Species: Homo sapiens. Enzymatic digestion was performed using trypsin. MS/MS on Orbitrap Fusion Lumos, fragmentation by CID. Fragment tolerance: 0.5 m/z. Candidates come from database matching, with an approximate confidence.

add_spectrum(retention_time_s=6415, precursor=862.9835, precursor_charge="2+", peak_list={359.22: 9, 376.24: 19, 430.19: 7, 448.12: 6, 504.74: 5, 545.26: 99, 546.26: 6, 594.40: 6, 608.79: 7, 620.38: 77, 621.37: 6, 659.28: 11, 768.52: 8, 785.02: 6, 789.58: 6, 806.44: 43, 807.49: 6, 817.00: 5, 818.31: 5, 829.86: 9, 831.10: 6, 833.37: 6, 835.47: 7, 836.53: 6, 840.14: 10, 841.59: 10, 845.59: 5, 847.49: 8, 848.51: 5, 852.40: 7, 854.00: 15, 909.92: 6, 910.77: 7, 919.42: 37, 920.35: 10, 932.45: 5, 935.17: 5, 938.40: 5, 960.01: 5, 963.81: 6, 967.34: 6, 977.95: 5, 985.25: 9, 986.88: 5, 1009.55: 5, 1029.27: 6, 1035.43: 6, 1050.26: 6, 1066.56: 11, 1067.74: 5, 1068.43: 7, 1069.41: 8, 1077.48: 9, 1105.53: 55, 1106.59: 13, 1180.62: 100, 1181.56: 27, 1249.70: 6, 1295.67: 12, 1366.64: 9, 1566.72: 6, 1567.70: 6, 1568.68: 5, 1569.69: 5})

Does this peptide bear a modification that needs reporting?
Yes, it carries a TMT 6/10/11-plex tag on the N-terminus and a TMT 6/10/11-plex tag on K10.

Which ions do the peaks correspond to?
y1 376.24, y5 938.40, y7 1180.62, y8 1295.67, b2 430.19, b3 545.26, y1-NH3 359.22, prec-H2O++ 854.00, b3 M+1 546.26, y7 M+1 1181.56

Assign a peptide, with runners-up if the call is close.
(tmt)-AEDIEQMRFK(tmt)
Estimated confidence: high